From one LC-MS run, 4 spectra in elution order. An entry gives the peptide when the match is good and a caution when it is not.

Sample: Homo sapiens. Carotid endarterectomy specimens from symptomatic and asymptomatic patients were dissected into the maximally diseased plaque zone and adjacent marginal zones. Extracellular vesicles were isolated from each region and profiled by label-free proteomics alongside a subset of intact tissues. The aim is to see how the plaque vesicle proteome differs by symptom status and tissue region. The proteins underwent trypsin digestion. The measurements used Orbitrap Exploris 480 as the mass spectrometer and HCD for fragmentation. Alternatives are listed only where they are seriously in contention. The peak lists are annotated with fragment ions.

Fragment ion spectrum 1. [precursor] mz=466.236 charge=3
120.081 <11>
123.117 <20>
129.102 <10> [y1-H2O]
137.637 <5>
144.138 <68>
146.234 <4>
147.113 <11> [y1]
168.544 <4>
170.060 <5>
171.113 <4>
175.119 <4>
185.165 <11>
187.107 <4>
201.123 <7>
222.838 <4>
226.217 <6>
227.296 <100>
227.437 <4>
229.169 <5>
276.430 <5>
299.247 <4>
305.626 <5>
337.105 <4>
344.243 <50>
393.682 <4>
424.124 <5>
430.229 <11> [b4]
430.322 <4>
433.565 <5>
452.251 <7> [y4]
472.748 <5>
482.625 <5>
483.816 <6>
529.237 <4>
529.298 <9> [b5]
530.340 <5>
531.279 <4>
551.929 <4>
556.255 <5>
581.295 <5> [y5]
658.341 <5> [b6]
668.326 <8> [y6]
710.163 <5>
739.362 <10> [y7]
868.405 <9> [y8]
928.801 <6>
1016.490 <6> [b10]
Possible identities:
1. KN(deam)SVVEASEAAYK - good
Measured neutral mass: 1395.686 Da

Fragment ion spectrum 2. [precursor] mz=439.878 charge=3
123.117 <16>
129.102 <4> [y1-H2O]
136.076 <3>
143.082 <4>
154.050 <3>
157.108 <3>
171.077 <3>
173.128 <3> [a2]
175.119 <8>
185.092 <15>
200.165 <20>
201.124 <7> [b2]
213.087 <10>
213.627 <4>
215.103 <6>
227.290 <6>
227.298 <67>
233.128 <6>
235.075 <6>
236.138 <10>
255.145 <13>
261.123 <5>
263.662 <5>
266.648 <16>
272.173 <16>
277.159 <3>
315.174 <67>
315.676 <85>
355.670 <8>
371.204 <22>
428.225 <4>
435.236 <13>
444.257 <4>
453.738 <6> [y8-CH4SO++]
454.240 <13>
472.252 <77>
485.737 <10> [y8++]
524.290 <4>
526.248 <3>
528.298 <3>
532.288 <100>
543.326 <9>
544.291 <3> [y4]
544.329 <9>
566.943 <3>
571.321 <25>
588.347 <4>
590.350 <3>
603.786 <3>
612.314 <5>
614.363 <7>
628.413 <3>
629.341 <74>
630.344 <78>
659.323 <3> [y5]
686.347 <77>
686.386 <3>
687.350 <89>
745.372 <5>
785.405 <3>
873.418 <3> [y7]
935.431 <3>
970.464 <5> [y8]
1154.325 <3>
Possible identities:
1. ISM(ox)PDVDLHM(ox)K - speculative
Measured neutral mass: 1316.612 Da

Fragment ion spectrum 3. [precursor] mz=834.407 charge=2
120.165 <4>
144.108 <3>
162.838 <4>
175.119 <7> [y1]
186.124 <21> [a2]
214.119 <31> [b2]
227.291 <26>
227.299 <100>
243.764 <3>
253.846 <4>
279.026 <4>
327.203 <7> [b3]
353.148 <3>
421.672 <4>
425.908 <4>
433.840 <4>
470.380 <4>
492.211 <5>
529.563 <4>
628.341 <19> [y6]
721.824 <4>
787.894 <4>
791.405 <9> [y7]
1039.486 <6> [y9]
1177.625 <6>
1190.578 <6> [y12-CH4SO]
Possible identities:
1. NVLSGGTTM(ox)YPGIADR - good
Measured neutral mass: 1666.799 Da

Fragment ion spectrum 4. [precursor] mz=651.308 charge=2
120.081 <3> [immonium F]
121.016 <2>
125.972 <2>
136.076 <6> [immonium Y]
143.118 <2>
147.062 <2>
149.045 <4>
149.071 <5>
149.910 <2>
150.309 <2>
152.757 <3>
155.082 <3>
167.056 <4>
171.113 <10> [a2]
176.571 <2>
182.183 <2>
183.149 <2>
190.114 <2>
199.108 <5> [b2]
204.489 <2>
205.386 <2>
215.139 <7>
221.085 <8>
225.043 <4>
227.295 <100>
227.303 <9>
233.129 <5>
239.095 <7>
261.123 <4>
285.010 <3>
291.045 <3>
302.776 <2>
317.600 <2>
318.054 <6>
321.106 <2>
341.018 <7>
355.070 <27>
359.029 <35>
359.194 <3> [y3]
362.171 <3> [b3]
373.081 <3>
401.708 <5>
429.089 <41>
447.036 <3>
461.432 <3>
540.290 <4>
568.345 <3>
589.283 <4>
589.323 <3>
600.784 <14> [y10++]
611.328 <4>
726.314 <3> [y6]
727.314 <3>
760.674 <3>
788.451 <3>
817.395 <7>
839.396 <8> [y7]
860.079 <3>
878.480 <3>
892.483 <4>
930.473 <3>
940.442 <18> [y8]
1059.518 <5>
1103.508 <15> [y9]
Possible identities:
1. TPYTIM(diox)FGPDK - good
Measured neutral mass: 1300.601 Da